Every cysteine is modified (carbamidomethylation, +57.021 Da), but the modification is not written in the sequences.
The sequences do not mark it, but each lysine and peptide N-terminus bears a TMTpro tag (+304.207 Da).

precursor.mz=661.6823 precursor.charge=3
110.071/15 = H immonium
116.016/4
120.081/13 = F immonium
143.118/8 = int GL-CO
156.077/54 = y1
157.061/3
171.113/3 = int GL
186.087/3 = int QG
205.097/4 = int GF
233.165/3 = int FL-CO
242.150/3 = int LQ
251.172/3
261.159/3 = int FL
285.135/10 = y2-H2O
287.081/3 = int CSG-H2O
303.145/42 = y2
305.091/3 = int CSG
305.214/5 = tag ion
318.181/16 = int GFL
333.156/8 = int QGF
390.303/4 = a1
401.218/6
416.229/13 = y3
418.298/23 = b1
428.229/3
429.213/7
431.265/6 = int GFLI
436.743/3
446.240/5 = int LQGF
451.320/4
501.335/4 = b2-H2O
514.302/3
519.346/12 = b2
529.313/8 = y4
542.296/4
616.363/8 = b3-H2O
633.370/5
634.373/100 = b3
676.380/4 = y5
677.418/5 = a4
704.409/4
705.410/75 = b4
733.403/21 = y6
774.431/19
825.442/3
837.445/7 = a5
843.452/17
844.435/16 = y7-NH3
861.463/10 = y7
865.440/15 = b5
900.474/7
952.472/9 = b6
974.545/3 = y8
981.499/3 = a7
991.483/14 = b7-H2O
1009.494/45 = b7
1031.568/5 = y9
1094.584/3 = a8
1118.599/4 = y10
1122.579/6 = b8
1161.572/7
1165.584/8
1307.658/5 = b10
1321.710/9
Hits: {"LTDACSGLQGFLIFH": 0.99}
Modified residues: only the fixed ones | Monoisotopic mass: 1982.0256 Da | Mass error: -0.3 ppm | Bond coverage: 14 of 14 | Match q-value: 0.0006 | Precursor neutral mass: 1982.025 Da | Stretches of unproven order: none

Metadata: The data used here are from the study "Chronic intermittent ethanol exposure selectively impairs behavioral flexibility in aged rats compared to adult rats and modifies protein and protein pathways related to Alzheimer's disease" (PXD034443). Sample species: Rattus norvegicus. The sample: material: hippocampus; time: aged (70 weeks old at start); tmt mix: ethanol gavage and water gavage rats; fraction: 13. Proteolytic enzyme: trypsin. Instrument | Q Exactive HF.